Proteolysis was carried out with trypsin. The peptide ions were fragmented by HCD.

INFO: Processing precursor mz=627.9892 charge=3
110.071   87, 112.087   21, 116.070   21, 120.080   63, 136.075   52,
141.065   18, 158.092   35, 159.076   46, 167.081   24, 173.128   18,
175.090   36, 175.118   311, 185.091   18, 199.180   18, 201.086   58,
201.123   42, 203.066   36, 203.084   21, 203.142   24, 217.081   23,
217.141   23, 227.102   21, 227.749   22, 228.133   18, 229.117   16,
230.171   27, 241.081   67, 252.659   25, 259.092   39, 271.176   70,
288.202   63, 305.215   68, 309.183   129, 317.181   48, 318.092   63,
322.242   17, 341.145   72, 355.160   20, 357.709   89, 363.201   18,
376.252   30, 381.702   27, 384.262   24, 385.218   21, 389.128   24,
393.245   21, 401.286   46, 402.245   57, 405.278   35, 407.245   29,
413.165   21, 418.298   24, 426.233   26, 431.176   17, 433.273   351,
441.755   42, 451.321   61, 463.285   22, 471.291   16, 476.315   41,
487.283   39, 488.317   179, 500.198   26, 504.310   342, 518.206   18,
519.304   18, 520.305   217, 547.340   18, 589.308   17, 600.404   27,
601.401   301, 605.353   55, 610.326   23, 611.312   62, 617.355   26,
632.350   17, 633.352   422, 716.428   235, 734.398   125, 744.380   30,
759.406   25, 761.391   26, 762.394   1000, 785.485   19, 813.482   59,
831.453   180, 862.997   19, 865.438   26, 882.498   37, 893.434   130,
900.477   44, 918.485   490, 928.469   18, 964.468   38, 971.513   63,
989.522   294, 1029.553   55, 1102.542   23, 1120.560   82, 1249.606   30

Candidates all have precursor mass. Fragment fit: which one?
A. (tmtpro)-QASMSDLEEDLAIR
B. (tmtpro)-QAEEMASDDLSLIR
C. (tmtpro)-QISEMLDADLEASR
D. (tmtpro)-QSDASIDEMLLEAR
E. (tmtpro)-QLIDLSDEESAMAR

(B)
The matched b and y ions number 4 for A, 17 for B, 3 for C, 3 for D and 2 for E.

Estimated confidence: very high, 99%
Fragment matches:
mz,ion
175.118,y1
288.202,y2
401.286,y3
488.317,y4
601.401,y5
716.428,y6
831.453,y7
918.485,y8
989.522,y9
1120.560,y10
1249.606,y11
433.273,b1
504.310,b2
633.352,b3
762.394,b4
893.434,b5
964.468,b6
158.092,y1-NH3
271.176,y2-NH3
384.262,y3-NH3
471.291,y4-NH3
900.477,y8-H2O
971.513,y9-H2O
487.283,b2-NH3
744.380,b4-H2O
405.278,a1
476.315,a2
605.353,a3
734.398,a4
865.438,a5
141.065,int AS-H2O
159.076,int AS
173.128,int LS-CO
175.090,int MA-CO
201.086,int AE
201.123,int LS
203.066,int SD
203.084,int MA
229.117,int DL
241.081,int EE-H2O
259.092,int EE
318.092,int SDD
389.128,int ASDD
431.176,int SDDL
112.087,immonium R-NH3
305.215,intact tag